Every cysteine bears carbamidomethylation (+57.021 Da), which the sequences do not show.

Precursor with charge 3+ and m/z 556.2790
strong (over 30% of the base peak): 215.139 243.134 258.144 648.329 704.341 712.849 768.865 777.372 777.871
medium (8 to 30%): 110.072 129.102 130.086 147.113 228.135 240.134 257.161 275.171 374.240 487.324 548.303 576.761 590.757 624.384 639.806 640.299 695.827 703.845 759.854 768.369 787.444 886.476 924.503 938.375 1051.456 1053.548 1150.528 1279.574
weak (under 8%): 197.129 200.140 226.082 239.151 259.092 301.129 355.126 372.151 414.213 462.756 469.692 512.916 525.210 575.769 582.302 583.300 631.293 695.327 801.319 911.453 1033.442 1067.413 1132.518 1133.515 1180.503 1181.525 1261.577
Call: LEENQEHYHIVQK [0.99]
Elemental formula: C73H111N21O24; Calculated mass: 1665.8111 Da; Error: +2.4 ppm; Intensity explained: 76%; Cleavages seen: 11 of 12; Taxon: Homo sapiens; Order not fixed by the main ion series: N4-Q5
Interpreted peaks: {"110.07": "imm(H)", "129.10": "y1-H2O", "130.09": "y1-NH3", "147.11": "y1", "200.14": "internal-VQ-CO", "215.14": "a2", "228.14": "internal-VQ", "243.13": "b2", "257.16": "y2-H2O", "258.14": "y2-NH3", "259.09": "internal-EE", "275.17": "y2", "301.13": "internal-HY", "372.15": "internal-ENQ", "374.24": "y3", "414.21": "internal-YHI", "462.76": "y7(2+)", "487.32": "y4", "582.30": "y9-H2O(2+)", "590.76": "b9(2+)", "624.38": "y5", "648.33": "y10(2+)", "703.85": "y11-H2O(2+)", "704.34": "y11-NH3(2+)", "712.85": "y11(2+)", "768.37": "y12-H2O(2+)", "768.87": "y12-NH3(2+)", "777.37": "y12(2+)", "777.87": "y12(2+)+i", "787.44": "y6", "924.50": "y7", "1053.55": "y8", "1180.50": "b9"}

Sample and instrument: The origin of the sample is Homo sapiens. Fragmentation type: HCD.